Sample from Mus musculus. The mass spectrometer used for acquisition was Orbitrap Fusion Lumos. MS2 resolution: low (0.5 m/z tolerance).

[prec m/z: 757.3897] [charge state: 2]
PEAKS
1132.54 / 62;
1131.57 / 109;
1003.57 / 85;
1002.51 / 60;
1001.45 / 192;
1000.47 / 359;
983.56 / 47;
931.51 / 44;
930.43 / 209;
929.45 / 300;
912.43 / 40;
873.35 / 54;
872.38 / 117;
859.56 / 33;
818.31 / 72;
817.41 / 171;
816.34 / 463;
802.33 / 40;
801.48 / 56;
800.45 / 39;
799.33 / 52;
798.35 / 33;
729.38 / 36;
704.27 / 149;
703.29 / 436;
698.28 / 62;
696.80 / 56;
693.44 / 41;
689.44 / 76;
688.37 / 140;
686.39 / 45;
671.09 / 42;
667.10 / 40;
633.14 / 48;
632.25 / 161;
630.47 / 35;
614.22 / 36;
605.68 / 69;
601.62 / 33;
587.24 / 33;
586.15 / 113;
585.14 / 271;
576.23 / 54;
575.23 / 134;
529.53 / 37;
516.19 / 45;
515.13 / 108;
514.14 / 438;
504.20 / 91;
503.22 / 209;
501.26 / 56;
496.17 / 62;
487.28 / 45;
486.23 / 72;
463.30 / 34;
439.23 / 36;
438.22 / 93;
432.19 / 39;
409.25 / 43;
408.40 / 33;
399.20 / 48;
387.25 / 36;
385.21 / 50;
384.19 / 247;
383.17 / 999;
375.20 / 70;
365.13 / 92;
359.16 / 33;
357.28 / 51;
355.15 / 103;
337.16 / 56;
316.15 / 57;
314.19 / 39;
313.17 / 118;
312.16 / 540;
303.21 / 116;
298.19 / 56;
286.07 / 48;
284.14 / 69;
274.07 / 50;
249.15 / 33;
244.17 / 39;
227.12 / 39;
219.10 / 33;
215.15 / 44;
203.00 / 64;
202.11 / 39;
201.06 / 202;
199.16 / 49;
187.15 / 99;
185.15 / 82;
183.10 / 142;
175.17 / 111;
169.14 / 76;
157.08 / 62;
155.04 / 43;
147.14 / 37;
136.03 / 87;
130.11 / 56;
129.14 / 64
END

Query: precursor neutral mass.
1512.765 Da, the result of (m/z minus 1.00728) times 2.

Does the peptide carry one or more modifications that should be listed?
Yes, namely ammonia loss on the N-terminus.

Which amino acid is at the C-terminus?
Lysine, K.

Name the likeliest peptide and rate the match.
(-nh3)-QAEAMALLAEAERK, almost certain, 99%

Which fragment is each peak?
147.14 is y1 | 303.21 is y2 | 432.19 is y3 | 503.22 is y4 | 632.25 is y5 | 703.29 is y6 | 816.34 is y7 | 929.45 is y8 | 1000.47 is y9 | 1131.57 is y10 | 183.10 is b2 | 312.16 is b3 | 383.17 is b4 | 514.14 is b5 | 585.14 is b6 | 698.28 is b7 | 614.22 is y5-18 | 798.35 is y7-18 | 799.33 is y7-17 | 912.43 is y8-17 | 365.13 is b4-18 | 496.17 is b5-18 | 155.04 is a2 | 284.14 is a3 | 355.15 is a4 | 384.19 is b4 13C | 504.20 is y4 13C | 515.13 is b5 13C | 586.15 is b6 13C | 633.14 is y5 13C | 704.27 is y6 13C | 817.41 is y7 13C | 930.43 is y8 13C | 1001.45 is y9 13C | 1132.54 is y10 13C

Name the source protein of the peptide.
Alpha-soluble NSF attachment protein (Napa, Q9DB05), residues 7 to 20.

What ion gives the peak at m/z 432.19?
The identity of the m/z 432.19 peak is y3: the last 3 residues (ERK), charge 1+.